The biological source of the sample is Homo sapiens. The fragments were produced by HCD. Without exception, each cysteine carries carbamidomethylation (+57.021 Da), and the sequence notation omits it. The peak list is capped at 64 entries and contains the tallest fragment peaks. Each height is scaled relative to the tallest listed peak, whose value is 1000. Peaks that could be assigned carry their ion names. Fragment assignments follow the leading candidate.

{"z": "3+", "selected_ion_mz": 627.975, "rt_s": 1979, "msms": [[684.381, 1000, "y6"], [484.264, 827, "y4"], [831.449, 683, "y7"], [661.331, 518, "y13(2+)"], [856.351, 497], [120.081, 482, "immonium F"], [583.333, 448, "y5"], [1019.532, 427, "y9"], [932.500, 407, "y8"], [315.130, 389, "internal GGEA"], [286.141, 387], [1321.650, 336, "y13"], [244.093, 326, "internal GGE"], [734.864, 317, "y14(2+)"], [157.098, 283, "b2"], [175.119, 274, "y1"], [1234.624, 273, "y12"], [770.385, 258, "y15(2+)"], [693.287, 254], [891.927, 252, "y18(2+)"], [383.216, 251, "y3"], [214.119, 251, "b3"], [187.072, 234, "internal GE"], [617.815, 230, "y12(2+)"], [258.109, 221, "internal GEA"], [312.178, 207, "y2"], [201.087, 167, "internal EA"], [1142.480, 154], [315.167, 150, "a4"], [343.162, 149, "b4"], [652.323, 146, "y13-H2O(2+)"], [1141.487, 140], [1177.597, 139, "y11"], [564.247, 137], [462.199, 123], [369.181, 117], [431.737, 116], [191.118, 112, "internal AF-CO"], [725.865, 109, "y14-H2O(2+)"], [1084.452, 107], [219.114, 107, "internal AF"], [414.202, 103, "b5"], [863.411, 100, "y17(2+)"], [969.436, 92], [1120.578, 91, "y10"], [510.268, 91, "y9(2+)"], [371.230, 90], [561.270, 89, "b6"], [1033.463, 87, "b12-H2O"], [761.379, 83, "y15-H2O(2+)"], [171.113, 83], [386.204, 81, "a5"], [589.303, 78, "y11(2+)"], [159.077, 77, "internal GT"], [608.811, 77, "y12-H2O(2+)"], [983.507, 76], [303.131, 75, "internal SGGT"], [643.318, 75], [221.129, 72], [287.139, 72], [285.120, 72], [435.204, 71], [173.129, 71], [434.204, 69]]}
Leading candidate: VGGEAFSGGTSTFTVTAHR 99%
Molecular formula: C81H124N24O28
Calculated mass: 1880.9017 Da
Backbone bonds with an ion: 18 of 18
Species: Homo sapiens